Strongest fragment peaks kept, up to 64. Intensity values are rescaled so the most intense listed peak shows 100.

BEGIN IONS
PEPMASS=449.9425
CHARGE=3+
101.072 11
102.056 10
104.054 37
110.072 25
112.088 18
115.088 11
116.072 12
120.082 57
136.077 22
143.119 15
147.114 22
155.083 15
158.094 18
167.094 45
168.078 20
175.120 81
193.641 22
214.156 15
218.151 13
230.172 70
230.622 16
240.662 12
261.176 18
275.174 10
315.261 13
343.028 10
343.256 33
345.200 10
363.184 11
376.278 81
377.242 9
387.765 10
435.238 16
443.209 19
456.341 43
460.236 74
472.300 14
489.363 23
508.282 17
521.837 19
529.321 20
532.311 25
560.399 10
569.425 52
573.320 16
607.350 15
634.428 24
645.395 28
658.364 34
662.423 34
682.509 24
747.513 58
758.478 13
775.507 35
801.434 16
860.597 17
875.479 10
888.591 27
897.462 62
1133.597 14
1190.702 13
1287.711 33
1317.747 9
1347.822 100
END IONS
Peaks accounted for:
ion	m/z
y1 +R	175.12
y3 +GM	363.18
y4 +P	460.24
y4++	230.62
y5 +I	573.32
b1++ +(tmt)-R	193.64
b2++ +Y	275.17
b3 +L	662.42
b4 +I	775.51
b5 +I	888.59
b7++ +PG	521.84
y1-NH3	158.09
y4-NH3	443.21
b2-NH3	532.31
b3-NH3	645.40
b4-NH3	758.48
a3	634.43
a4	747.51
a5	860.60
p	1347.82
imm. M	104.05
imm. R-NH3	112.09
imm. Y	136.08
intact tag	230.17
Possible peptides:
* (tmt)-RYLIIPGMR | confident, 99%
Formula: C59[13C]4H107N16[15N]O13S
Monoisotopic mass: 1346.8060 Da
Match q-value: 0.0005
Source protein: Methanethiol oxidase (H16_B1000, Q0K2I3)
Residues: 92-100
Protein's organism: Cupriavidus necator
Neutral mass: 1346.806 Da

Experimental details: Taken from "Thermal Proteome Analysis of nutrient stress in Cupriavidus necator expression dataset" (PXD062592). The sample originates from Cupriavidus necator H16. Sample conditions: strain: H16; material: cells. Enzyme: trypsin. The instrument used was Q Exactive. Fragment peaks have been charge-reduced to 1+ wherever their charge could be determined.